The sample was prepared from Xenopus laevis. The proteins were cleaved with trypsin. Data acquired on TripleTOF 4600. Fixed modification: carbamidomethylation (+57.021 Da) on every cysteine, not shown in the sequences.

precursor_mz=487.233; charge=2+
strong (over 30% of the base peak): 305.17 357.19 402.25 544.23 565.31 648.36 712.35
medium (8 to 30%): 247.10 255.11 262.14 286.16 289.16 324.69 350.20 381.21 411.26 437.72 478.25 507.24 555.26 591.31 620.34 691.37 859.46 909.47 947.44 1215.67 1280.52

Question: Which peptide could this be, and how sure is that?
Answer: GGFM[Oxidation]YLNR 99%

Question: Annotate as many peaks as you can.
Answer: 565.31: y4+ | 402.25: y3+ | 712.35: y5+ | 289.16: y2+

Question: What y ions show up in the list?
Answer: y2, y3, y4 and y5.

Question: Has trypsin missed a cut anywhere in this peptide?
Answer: Missed cleavages: none.

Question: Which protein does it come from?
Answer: Tyrosine-protein kinase BAZ1B (baz1b, A8DZJ1), residues 620 to 627 (other genes whose proteins hold it: 3).